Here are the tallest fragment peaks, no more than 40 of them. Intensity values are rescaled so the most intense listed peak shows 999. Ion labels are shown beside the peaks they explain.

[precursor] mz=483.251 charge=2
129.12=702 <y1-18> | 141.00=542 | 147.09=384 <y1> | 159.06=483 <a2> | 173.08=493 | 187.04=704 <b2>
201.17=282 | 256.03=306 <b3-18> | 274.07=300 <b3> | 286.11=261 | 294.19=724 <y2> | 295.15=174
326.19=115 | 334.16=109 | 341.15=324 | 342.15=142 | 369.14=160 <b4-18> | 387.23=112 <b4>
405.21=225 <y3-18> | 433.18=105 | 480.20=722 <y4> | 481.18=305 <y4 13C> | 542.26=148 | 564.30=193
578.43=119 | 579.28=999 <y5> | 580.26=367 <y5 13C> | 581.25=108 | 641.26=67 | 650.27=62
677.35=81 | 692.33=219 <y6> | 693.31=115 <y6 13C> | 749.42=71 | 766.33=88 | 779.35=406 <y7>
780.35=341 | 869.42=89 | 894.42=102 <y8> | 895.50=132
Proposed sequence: ADSLVGEFK [99%]
Modified residues: none
Elemental formula: C43H68N10O15
Precursor neutral mass: 964.487 Da
Order not fixed by the main ion series: G6-E7

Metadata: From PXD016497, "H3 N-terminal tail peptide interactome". Sample source (organism): Xenopus laevis. Sample conditions: material: egg extract; extract: biotinylated H3.3 N-terminal tail peptide pull-down, streptavidin beads. Digest: trypsin. Tandem mass spectra were obtained on Orbitrap Fusion by means of HCD fragmentation. MS2 resolution: low (0.5 m/z tolerance).